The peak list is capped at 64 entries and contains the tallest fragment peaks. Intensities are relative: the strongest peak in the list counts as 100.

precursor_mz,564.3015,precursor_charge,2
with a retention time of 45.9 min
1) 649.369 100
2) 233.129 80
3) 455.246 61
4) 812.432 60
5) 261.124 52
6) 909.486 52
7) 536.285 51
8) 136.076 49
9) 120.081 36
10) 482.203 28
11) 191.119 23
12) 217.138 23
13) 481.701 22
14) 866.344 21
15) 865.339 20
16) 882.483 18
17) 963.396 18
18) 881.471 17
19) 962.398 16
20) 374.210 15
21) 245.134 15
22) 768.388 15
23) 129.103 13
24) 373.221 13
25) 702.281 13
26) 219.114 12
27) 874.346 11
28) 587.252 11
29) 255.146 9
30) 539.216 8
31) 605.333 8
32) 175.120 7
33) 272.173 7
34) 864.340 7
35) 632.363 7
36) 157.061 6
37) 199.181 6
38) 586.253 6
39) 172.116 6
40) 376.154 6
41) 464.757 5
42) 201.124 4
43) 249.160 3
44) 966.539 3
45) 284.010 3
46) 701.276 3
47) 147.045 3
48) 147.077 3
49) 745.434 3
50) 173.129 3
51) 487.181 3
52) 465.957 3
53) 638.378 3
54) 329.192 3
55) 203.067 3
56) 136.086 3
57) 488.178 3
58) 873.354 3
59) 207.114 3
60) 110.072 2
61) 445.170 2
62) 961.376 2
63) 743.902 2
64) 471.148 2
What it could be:
1) FAPYLYTPR (99%)
Mods: none
Theoretical neutral mass: 1126.5811 Da
Precursor mass error: +6.5 ppm
Intensity explained: 62%
Protein match: Kinase D-interacting substrate of 220 kDa (KIDINS220, Q9ULH0)
Interpreted peaks: Imm-F 120.08, Imm-Y 136.08, y1 175.12, a2 191.12, b2 219.11, int(PY-28) 233.13, y2-17 255.15, int(PY) 261.12, y2 272.17, y3 373.22, int(PYL) 374.21, y7^2 455.25, y4 536.29, y5 649.37, y6 812.43, y7 909.49

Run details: The sample comes from Homo sapiens. Fragmented by HCD.